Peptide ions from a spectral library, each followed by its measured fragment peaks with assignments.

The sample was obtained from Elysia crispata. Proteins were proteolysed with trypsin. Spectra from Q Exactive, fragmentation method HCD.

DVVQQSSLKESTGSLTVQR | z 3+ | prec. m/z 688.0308
187.107;999 [a2],
774.372;860,
283.144;813,
215.102;605 [b2],
1065.498;568,
1077.555;500 [y10],
311.139;420,
948.510;391 [y9],
503.294;389 [y4],
902.436;347,
760.434;345 [y7],
292.130;209,
885.409;205,
861.476;204 [y8],
175.119;203 [y1],
850.489;202,
588.310;199,
228.135;196,
703.340;185,
473.284;182,
303.178;149 [y2],
849.485;148,
1205.650;147 [y11],
416.262;142,
616.378;139 [y5],
240.099;136,
181.096;129,
402.250;125 [y3],
1067.492;109,
884.419;108,
423.132;90,
239.114;89,
332.125;88,
857.437;87 [b8],
606.332;83,
374.214;78,
275.104;77,
1697.347;75,
621.302;75,
242.186;74,
286.151;73 [y2-NH3],
774.503;73,
866.951;72,
201.123;71,
508.255;70,
979.432;70,
147.112;67,
802.430;66,
656.324;65,
883.377;65,
545.298;64,
793.414;63,
211.106;60,
314.172;58 [b3],
866.468;58,
257.124;57,
187.090;57,
256.130;57,
443.231;56,
474.209;56,
173.128;55,
226.119;55,
288.081;54,
142.086;53
P(correct): 0.99

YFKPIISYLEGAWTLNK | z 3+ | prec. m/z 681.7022
662.504;999,
515.330;254,
628.415;178,
244.092;175,
159.092;170 [W immonium],
416.262;113,
1106.596;106,
1269.645;95,
789.425;93 [y7],
436.337;90,
209.165;89,
175.119;81,
906.477;76,
261.155;60 [y2],
475.288;59 [y4],
563.397;54,
644.492;54,
918.462;53 [y8],
661.363;49 [y5],
210.148;48,
437.322;44,
270.144;44,
1019.559;43,
336.229;42,
453.358;40,
553.453;40,
759.407;38,
374.238;37 [y3],
223.107;36,
183.148;35,
303.177;35,
227.065;34,
1012.548;33 [b8],
217.136;32,
251.102;32,
327.282;31,
211.147;30,
225.042;30,
283.143;30 [a2],
239.094;30,
324.227;29,
399.235;28,
375.132;28,
185.164;27,
326.280;27,
435.335;27,
1020.586;27,
286.151;27,
849.487;27 [b7],
226.082;26,
173.128;26,
299.061;26,
209.055;26,
985.549;25,
249.159;25,
831.479;25 [b7-H2O],
814.491;24,
346.178;24,
197.128;23,
1557.838;23,
454.349;23,
226.118;22,
201.123;22,
187.086;22
P(correct): 0.99

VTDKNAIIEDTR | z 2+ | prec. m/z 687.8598
847.452;999,
515.225;799,
960.530;532,
633.321;440 [y5],
284.089;394,
302.098;388,
369.177;372,
175.120;342 [y1],
746.400;316 [y6],
120.081;281,
136.076;262,
391.195;200 [y3],
129.103;197,
201.123;194 [b2],
159.092;192,
395.143;192,
244.093;163,
229.120;161,
387.186;155,
515.335;152,
520.234;151 [y4],
849.450;130,
110.072;120,
415.184;119,
215.139;117,
286.140;116,
279.561;115,
173.129;113 [a2],
628.418;111,
370.165;110,
197.129;107,
1073.609;103,
169.098;102,
102.056;101 [E immonium],
199.182;96,
328.223;93,
261.129;92,
404.367;92,
611.302;92,
129.066;91,
328.186;90,
133.061;87,
430.191;87,
416.264;87,
634.431;85,
498.214;83,
304.161;82,
457.236;81 [y8-H2O++],
183.149;80,
147.113;77,
303.177;77,
243.134;75,
166.179;73,
130.086;72,
101.071;67,
170.229;67
P(correct): 0.90

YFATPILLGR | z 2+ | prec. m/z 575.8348
86.097;999 [L/I immonium],
136.076;948 [Y immonium],
120.081;855 [F immonium],
283.144;648 [a2],
668.444;491 [y6],
840.530;343 [y8],
311.139;321 [b2],
129.102;272,
84.082;231,
175.119;192 [y1],
110.072;167,
159.092;116,
130.087;110,
147.113;110,
84.045;103,
185.165;101,
324.229;81 [internal PIL],
458.308;80 [y4],
769.490;77 [y7],
173.092;66 [internal AT],
382.177;65 [b3],
101.071;64,
219.149;63,
87.056;62,
201.123;58,
213.160;56,
102.055;55,
88.040;54,
183.150;54 [internal PI-CO],
197.130;54,
130.065;50,
86.102;48,
183.113;47,
322.186;47,
91.055;47,
355.069;47,
166.061;45,
181.097;43,
113.108;43,
210.147;43,
127.087;43,
169.098;41,
276.620;41,
171.113;41 [internal LG],
211.111;40,
237.134;39,
233.128;39,
261.160;38,
793.403;38,
159.113;37,
159.272;37,
274.190;37,
634.699;37,
200.140;36,
279.864;36,
528.885;36,
318.147;36,
116.016;36,
93.294;36,
211.145;35 [internal PI],
128.704;35,
95.035;34,
223.720;33,
335.327;33
P(correct): 0.99